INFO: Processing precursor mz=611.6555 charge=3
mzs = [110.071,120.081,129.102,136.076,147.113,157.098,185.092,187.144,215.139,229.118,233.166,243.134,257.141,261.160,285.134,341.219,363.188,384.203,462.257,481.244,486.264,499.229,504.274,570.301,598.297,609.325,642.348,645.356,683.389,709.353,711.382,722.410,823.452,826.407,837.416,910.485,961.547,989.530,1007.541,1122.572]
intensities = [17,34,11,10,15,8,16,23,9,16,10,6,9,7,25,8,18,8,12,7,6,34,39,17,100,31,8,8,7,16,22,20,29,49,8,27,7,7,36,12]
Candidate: HFVDVIDPSTLFVSEK
Confidence in the match: 0.99
Share of listed intensity explained: 90% | Observed mass: 1831.945 Da | Order taken from the database: H1-F2, S14-E15
Peak annotations:
598.297	b5
826.407	b7
504.274	y9++
1007.541	y9
120.081	immonium F
499.229	b4
609.325	y5
823.452	y7
910.485	y8
285.134	b2
187.144	int TL-CO
711.382	b6
722.410	y6
363.188	y3
570.301	a5
110.071	immonium H
229.118	int ID
185.092	int PS
147.113	y1
1122.572	y10
462.257	y4
129.102	y1-H2O
233.166	int LF-CO
257.141	a2
215.139	int TL
157.098	int PS-CO
645.356	int PSTLFV
384.203	b3
989.530	y9-H2O
261.160	int LF
683.389	a6

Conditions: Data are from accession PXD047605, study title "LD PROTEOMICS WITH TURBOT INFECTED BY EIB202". The biological material was derived from Scophthalmus maximus. The digest was prepared with trypsin. Precursors were fragmented using HCD; instrument: Q Exactive HF.